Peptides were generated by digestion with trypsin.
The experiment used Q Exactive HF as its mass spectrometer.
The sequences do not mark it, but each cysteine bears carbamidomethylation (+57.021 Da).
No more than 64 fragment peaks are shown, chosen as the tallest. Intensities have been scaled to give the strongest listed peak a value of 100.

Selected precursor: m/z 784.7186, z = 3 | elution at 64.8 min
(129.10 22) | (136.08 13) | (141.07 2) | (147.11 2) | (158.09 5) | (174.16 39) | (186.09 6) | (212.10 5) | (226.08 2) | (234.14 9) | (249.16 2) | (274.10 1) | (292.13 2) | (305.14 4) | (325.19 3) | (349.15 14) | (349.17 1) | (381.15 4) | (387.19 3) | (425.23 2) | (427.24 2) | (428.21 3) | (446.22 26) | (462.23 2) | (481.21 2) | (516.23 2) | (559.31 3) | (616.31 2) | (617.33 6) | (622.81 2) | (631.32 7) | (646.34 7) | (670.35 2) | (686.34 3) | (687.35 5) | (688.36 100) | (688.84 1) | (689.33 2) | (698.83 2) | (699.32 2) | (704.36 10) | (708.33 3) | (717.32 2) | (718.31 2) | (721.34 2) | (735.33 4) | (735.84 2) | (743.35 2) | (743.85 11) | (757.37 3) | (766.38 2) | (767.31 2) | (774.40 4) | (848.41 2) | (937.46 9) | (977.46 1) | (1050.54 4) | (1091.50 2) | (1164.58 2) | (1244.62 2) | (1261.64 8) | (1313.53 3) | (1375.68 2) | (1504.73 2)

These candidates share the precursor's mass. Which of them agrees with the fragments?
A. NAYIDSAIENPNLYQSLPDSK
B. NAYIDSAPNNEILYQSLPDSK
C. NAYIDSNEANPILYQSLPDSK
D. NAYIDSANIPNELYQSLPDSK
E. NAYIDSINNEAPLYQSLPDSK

Option A, NAYIDSAIENPNLYQSLPDSK.

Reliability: 99%
Marked peaks:
y1-H2O 129.10
immonium Y 136.08
y1 147.11
a2 158.09
b2 186.09
y2 234.14
int DSA 274.10
int PNL 325.19
b3 349.15
y3 349.17
int IDSA 387.19
y4-H2O 428.21
y4 446.22
b4 462.23
y5 559.31
int PNLYQ 616.31
y11-NH3^2 622.81
y11^2 631.32
y6 646.34
b7-H2O 717.32
b7-NH3 718.31
b7 735.33
y7-NH3 757.37
y7 774.40
b8 848.41
y8 937.46
b9 977.46
y9 1050.54
b10 1091.50
y10 1164.58
y11-NH3 1244.62
y11 1261.64
y12 1375.68
y13 1504.73